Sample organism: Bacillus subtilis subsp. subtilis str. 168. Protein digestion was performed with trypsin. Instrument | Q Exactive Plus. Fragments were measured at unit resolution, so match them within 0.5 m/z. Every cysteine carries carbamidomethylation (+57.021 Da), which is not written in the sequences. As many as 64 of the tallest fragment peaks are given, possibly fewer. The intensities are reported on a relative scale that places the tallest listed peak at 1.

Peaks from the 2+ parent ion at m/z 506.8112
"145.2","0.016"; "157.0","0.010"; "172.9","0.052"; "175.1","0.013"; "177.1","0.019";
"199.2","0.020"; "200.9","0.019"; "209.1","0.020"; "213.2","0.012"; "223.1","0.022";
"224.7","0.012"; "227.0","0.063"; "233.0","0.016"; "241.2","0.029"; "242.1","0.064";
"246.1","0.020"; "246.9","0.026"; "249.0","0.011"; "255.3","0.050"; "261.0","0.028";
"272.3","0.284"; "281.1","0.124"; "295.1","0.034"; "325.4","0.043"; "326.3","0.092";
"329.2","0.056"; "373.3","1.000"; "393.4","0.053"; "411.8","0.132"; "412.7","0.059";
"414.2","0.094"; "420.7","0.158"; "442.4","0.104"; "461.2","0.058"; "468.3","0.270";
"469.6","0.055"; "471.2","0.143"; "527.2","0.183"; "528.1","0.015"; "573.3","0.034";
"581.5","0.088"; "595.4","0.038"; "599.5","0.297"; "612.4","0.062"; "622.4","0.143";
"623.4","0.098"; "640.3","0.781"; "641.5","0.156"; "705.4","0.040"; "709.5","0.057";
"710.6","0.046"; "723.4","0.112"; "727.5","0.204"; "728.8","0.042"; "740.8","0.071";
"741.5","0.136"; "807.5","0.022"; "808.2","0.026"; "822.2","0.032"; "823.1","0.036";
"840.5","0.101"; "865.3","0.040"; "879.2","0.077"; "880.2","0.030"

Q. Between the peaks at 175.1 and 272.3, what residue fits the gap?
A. Between the peaks lies a gap of 97.2, matching proline (P), for which the residue mass is 97.1.

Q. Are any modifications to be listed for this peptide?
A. No modification to report.

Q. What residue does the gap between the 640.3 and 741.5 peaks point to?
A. The residue mass of threonine (T) is 101.0, which matches the gap of 101.2.

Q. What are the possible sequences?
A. TALQILTPR
Estimated probability: 0.99
Lower-ranked matches: none found

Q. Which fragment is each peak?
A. 175.1 y1; 272.3 y2; 373.3 y3; 414.2 b4; 420.7 y7²⁺; 468.3 y4-H2O; 527.2 b5; 528.1 b5 M+1; 599.5 y5; 612.4 a6; 622.4 b6-H2O; 640.3 b6; 641.5 b6 M+1; 709.5 y6-H2O; 723.4 b7-H2O; 727.5 y6; 741.5 b7; 840.5 y7

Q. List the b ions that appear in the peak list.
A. b4, b5, b6 and b7.